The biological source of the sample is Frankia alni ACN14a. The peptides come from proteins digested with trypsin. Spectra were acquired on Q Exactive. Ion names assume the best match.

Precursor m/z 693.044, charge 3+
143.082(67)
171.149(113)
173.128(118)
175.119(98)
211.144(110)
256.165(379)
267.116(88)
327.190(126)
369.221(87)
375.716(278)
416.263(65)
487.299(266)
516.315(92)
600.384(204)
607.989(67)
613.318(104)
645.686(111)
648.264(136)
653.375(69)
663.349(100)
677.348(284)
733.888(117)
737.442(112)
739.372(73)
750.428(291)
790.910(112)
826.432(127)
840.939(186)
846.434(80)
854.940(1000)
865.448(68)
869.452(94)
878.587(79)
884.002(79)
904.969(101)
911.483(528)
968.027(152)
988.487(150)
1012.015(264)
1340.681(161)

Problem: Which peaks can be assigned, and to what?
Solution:
y1+ +R 175.119
y4+ +ALG 416.263
y5+ +A 487.299
y6+ +L 600.384
y7+ +H 737.442
y7++ 369.221
y15++ 790.910
y16++ +A 826.432
y17++ +G 854.940
y18++ +L 911.483
y18+++ 607.989
y19++ +L 968.027
y19+++ 645.686
b2+ +AA 143.082
b3+ +L 256.165
b14+ 1340.681
b15++ +H 739.372
y17-NH3++ 846.434

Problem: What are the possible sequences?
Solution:
1. AALLGAASREEAAEHLAALGR (99%)